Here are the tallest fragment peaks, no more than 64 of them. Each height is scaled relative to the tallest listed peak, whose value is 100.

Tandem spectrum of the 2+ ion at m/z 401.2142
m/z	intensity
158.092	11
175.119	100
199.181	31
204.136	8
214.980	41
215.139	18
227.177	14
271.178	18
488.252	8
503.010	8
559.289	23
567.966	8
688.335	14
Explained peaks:
175.119  y1
488.252  y4
559.289  y5
688.335  y6
158.092  y1-NH3
215.139  a2
Rank 1: LEAANQR
Assignment confidence: confident
Also possible: none in contention
Modifications: none; Precursor mass error: -0.3 ppm; Bonds covered: 4 of 6

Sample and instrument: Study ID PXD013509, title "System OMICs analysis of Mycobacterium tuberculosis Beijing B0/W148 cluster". This one is from Mycobacterium tuberculosis. Recorded for this sample: material: cells; medium: Middlebrook 7H9 with OADC; extract: whole-cell lysate, in-gel trypsin digest. Protease used: trypsin. Run on Q Exactive.